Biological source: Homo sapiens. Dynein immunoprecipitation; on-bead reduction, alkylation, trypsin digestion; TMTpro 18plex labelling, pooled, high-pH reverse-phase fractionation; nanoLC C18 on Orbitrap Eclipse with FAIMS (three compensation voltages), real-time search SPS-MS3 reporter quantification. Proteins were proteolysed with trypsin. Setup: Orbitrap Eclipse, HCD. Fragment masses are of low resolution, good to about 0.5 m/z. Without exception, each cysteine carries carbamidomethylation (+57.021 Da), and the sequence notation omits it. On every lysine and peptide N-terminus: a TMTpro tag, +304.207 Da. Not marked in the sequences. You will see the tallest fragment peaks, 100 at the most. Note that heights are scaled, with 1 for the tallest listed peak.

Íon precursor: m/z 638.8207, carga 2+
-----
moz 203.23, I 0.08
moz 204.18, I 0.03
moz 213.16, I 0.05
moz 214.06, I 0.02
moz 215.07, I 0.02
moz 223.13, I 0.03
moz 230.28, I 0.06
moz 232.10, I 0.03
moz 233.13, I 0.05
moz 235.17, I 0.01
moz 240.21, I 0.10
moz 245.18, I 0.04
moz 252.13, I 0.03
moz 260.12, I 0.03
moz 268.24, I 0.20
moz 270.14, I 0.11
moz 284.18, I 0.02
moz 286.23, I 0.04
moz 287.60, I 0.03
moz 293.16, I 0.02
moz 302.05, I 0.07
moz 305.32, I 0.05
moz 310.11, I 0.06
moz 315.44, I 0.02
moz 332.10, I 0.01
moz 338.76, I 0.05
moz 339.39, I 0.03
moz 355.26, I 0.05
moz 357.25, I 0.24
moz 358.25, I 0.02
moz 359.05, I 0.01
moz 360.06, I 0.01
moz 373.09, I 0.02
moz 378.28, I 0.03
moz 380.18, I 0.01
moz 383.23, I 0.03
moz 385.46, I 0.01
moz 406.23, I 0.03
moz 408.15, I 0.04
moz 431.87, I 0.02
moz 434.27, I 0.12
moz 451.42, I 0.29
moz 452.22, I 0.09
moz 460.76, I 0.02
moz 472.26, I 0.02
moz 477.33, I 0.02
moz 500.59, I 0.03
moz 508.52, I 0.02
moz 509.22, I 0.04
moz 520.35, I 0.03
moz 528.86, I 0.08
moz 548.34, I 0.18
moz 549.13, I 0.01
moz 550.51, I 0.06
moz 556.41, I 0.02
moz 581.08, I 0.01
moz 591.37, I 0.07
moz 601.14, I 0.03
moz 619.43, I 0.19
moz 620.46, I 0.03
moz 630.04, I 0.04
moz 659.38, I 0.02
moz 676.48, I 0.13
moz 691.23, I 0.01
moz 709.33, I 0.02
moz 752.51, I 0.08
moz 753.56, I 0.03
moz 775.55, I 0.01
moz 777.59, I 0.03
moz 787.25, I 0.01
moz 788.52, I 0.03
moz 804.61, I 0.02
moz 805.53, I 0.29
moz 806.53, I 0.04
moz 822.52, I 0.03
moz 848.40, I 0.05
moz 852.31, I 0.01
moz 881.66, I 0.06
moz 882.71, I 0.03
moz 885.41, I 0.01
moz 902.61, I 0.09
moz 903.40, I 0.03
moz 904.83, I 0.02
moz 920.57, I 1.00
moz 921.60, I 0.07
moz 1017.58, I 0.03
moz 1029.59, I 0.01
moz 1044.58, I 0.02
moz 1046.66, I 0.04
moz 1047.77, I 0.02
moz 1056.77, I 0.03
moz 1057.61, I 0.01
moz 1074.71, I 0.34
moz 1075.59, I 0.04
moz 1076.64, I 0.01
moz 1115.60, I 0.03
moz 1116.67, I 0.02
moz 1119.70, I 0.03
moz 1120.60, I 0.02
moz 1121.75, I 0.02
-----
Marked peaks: 203.23 y2 +LA, 357.25 y4 +PG, 472.26 y5 +D, 434.27 b1 +E, 548.34 b2 +N, 619.43 b3 +A, 676.48 b4 +G, 805.53 b5 +E, 920.57 b6 +D, 1017.58 b7 +P, 1074.71 b8 +G, 339.39 y4-18, 788.52 b5-17, 902.61 b6-18, 520.35 a2, 591.37 a3, 358.25 y4 iso1, 620.46 b3 iso1, 806.53 b5 iso1, 921.60 b6 iso1, 1075.59 b8 iso1
Putative IDs:
* ENAGEDPGLA, very high
Modifications: only the fixed ones
Molecular formula: C47[13C]7H86N12[15N]2O21
Calculated monoisotopic mass: 1275.6268 Da
Bond coverage: 8 of 9
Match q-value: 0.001
Species: Homo sapiens
Observed mass: 1275.627 Da
Termini: one end was not made by the enzyme